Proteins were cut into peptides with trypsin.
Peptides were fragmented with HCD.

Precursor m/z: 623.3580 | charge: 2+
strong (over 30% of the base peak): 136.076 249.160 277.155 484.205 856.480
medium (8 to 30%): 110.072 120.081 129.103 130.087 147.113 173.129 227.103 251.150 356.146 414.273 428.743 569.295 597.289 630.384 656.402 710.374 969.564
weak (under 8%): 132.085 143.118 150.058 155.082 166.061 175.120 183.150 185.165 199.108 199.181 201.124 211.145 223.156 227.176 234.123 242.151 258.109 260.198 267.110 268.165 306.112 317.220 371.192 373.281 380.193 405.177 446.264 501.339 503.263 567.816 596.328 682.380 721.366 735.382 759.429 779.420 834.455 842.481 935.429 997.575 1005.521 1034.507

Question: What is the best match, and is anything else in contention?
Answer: IYIPEEQILK
Confidence in the match: 0.99

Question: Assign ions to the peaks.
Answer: 129.103 (y1-H2O); 130.087 (y1-NH3); 136.076 (imm. Y); 147.113 (y1); 183.150 (int IP-CO); 199.108 (int PE-CO); 199.181 (int IL-CO); 211.145 (int IP); 227.103 (int PE); 227.176 (int IL); 242.151 (int QI); 249.160 (a2); 258.109 (int EQ); 260.198 (y2); 277.155 (b2); 356.146 (int PEE); 371.192 (int EQI); 373.281 (y3); 428.743 (y7^2+); 484.205 (int PEEQ); 501.339 (y4); 597.289 (int PEEQI); 630.384 (y5); 710.374 (int PEEQIL); 759.429 (y6); 856.480 (y7); 969.564 (y8)

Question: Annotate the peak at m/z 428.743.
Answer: The peak at m/z 428.743 is the ion y7^2+, which here means the last 7 residues (PEEQILK), charge 2+.